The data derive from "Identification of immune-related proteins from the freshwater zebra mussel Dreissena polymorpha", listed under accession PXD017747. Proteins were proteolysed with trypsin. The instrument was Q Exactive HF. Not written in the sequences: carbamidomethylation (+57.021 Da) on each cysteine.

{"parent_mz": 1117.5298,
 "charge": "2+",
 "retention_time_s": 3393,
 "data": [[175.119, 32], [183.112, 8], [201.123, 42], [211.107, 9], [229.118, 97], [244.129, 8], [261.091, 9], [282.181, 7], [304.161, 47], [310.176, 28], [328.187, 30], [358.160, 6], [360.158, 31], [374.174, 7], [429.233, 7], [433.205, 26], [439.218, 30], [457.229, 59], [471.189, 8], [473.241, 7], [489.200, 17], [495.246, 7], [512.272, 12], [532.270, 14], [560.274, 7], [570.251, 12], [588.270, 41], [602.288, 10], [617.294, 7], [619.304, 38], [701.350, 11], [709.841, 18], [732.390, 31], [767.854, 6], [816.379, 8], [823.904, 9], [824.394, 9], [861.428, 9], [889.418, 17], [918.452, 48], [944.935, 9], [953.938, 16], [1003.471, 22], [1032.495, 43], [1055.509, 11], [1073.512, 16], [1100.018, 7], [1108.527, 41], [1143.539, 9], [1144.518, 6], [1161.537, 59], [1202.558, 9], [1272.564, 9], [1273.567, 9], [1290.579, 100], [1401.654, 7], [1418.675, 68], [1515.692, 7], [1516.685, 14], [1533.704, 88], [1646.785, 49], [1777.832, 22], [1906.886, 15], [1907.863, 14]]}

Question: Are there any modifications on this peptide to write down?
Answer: No, none to report.

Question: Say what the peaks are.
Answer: 175.119 is y1 +R, 304.161 is y2 +E, 433.205 is y3 +E, 532.270 is y4 +V, 619.304 is y5 +S, 732.390 is y6 +L, 861.428 is y7 +E, 918.452 is y8 +G, 1032.495 is y9 +N, 1161.537 is y10 +E, 1290.579 is y11 +E, 1418.675 is y12 +K, 709.841 is y12(2+), 1533.704 is y13 +D, 1646.785 is y14 +L, 823.904 is y14(2+), 1777.832 is y15 +M, 889.418 is y15(2+), 953.938 is y16(2+) +E, 1003.471 is y17(2+) +V, 229.118 is b2 +EV, 328.187 is b3 +V, 457.229 is b4 +E, 588.270 is b5 +M, 701.350 is b6 +L, 816.379 is b7 +D, 1073.512 is b9 +KE, 1202.558 is b10 +E, 1144.518 is y10-NH3, 1272.564 is y11-H2O, 1401.654 is y12-NH3, 1515.692 is y13-H2O, 1516.685 is y13-NH3, 944.935 is y16-H2O(2+), 211.107 is b2-H2O, 310.176 is b3-H2O, 439.218 is b4-H2O, 1055.509 is b9-H2O, 201.123 is a2, 429.233 is a4, 560.274 is a5, 1108.527 is precursor-H2O(2+), 244.129 is internal DK, 261.091 is internal EM, 358.160 is internal VEE, 360.158 is internal VEM, 374.174 is internal EML, 473.241 is internal VEML, 489.200 is internal EMLD, 1273.567 is y11-H2O M+1

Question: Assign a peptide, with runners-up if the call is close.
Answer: EVVEMLDKEENGELSVEER - 0.99

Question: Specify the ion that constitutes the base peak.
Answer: The m/z 1290.579 peak is y11, meaning the last 11 residues (EENGELSVEER), charge 1+.

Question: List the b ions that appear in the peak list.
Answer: b2, b3, b4, b5, b6, b7, b9 and b10.

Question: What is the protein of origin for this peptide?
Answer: 14-3-3 domain-containing protein (DPMN_189858, A0A9D4IB75), residues 29 to 47.